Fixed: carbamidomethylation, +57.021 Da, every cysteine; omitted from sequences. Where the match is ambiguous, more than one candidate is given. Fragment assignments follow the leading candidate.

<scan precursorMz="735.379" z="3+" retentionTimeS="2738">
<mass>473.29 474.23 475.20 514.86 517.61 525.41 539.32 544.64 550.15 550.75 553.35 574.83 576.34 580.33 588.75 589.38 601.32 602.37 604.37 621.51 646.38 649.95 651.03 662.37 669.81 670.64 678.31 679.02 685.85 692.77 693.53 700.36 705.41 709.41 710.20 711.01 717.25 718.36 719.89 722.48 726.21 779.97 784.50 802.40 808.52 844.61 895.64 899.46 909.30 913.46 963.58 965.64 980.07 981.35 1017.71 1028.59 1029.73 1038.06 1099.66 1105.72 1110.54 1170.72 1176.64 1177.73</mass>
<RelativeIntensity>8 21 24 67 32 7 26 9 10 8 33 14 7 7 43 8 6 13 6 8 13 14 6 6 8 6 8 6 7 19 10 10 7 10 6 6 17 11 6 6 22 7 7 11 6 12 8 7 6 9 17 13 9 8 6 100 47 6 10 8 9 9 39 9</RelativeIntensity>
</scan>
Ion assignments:
  646.38 y5
  802.40 y7 +GV
  1028.59 y9 +PE
  514.86 y9 2+
  1099.66 y10 +A
  550.75 y10 2+
  1170.72 y11 +A
  662.37 b5
  1105.72 b9
  553.35 b9 2+
  1176.64 b10 +A
  588.75 b10 2+
  779.97 b14 2+
  844.61 b15 2+ +E
  965.64 b17 2+ +EL
  784.50 y7-H2O
  913.46 y8-H2O
  980.07 y17-H2O 2+
  1177.73 b10 isotope
Sequence: NIRFMCLVAAPEGVEELQK
How sure: almost certain, 99%
Alternative assignments: nothing close
Modified residues: only the fixed ones; Chemical formula: C96H158N26O29S2; Share of listed intensity explained: 45%; Cleavages seen: 8 of 18; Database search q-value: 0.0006; Species: Bacillus subtilis; Order not fixed by the main ion series: N1-M5, C6-V8, P11-E12, G13-V14, E16-L17, Q18-K19

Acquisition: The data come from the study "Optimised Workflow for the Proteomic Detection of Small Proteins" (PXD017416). Sample origin: Bacillus subtilis subsp. subtilis str. 168. Sample details: strain: 168 trp+; material: cells (intracellular proteins); extract: Lys-C digest; method: LTQ Orbitrap Elite, CID. The fragments were produced by CID. The fragment scans are low resolution (about ±0.5 m/z).